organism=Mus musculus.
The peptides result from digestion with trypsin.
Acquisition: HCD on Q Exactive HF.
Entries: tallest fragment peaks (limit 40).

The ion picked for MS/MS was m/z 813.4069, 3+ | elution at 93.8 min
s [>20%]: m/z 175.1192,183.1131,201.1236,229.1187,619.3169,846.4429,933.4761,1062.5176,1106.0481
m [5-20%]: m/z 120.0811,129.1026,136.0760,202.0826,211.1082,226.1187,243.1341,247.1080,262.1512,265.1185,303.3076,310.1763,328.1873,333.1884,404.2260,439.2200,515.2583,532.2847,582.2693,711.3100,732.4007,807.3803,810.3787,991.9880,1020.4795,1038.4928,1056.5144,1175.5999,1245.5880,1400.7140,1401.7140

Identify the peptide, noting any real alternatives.
EVVEFYRDPQLESNLSQAASR
ID confidence: 99%
Not ruled out: none

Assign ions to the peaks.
{"imm(F)": 120.0811, "imm(Y)": 136.0760, "y1": 175.1192, "a2": 201.1236, "internal SN": 202.0826, "b2-H2O": 211.1082, "internal PQ": 226.1187, "b2": 229.1187, "internal LE": 243.1341, "y2": 262.1512, "b3-H2O": 310.1763, "b3": 328.1873, "y3": 333.1884, "y4": 404.2260, "b4-H2O": 439.2200, "y5-NH3": 515.2583, "y5": 532.2847, "internal FYRD": 582.2693, "y6": 619.3169, "y7": 732.4007, "y8": 846.4429, "y9": 933.4761, "b8-H2O": 1020.4795, "b8": 1038.4928, "y10": 1062.5176, "y11": 1175.5999, "b10-H2O": 1245.5880, "y13": 1400.7140, "y13 isotope": 1401.7140}

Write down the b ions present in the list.
b2, b3 and b8.